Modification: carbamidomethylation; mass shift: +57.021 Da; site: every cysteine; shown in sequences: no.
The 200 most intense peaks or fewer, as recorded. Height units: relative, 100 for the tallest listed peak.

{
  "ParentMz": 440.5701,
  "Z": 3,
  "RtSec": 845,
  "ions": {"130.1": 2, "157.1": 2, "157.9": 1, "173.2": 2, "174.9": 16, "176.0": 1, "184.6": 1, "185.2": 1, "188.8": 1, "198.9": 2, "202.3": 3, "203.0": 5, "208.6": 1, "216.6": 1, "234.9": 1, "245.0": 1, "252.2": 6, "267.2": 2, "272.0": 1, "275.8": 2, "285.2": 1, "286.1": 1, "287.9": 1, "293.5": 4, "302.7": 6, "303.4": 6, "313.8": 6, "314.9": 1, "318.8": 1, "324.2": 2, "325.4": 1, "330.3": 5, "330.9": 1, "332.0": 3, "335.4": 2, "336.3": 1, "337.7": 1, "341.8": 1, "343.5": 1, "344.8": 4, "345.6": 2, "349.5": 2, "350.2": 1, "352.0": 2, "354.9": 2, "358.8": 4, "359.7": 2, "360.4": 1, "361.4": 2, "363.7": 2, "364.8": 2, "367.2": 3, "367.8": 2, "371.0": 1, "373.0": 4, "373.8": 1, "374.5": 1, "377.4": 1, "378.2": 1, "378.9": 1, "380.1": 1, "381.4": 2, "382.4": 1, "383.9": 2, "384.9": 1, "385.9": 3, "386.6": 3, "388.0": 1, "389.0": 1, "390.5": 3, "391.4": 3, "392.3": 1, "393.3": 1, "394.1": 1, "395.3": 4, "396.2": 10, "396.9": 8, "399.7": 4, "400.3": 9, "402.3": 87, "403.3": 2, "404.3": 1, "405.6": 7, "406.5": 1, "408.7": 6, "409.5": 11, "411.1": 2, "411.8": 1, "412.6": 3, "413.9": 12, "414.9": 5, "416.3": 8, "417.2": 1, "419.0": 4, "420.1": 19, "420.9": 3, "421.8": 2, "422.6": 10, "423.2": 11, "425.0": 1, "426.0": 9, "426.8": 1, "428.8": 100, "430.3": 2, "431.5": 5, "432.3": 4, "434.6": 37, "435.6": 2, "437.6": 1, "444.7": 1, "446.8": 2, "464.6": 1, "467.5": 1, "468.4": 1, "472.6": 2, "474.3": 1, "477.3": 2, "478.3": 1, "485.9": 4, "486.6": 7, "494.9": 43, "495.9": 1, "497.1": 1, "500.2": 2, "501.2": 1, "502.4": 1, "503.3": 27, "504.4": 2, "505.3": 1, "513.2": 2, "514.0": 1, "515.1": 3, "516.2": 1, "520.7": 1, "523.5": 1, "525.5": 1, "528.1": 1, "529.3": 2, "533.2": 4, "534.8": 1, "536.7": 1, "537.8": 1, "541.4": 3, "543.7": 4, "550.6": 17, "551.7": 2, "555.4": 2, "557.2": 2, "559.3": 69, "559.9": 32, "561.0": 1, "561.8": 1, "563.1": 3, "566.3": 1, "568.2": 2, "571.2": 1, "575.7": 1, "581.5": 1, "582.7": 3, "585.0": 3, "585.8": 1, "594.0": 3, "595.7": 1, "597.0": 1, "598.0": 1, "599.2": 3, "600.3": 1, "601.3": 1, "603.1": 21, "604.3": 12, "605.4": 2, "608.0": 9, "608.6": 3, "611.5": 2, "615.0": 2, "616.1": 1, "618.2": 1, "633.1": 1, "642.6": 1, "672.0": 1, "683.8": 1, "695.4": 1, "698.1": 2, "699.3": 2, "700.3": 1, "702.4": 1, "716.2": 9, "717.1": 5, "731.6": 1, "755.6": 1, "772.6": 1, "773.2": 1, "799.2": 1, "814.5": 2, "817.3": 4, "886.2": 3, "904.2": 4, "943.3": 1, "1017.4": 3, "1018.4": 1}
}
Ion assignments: y3 +IKR 416.3, y4 +S 503.3, y8^2+ 494.9, y9^2+ +E 559.3, y10^3+ +S 402.3, b2 +DS 203.0, b3 +E 332.0, b6 +DRL 716.2, b7 +T 817.3, b7^2+ 409.5, b8 +S 904.2, b9 +I 1017.4, b7-18^2+ 400.3, y1 or a2 174.9, y9-18^2+ or y9-17^2+ 550.6, b5 or y10^2+ 603.1, precursor-18^3+ 434.6, y3 iso1 417.2, y4 iso1 504.4, b6 iso1 717.1, b9 iso1 1018.4
Leading candidate: DSEDRLTSIKR (prob. 99%)
Modified residues: none
Calculated mass: 1318.6841 Da
Cleavages seen: 7 of 10
Protein's organism: Trichococcus patagoniensis
Observed mass: 1318.688 Da
Order not fixed by the main ion series: D4-L6, K10-R11

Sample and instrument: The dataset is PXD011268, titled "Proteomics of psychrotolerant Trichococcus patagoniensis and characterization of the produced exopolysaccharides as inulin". Sample species: Trichococcus patagoniensis. Sample details: strain: DSM 18806T; material: cells; treatment: growth at 0 °C; extract: French press lysate, in-gel tryptic digest; fraction: gel slice d. Digestion enzyme: trypsin. The measurements used LTQ Orbitrap as the mass spectrometer and CID for fragmentation. Fragment m/z values are accurate only to about 0.5.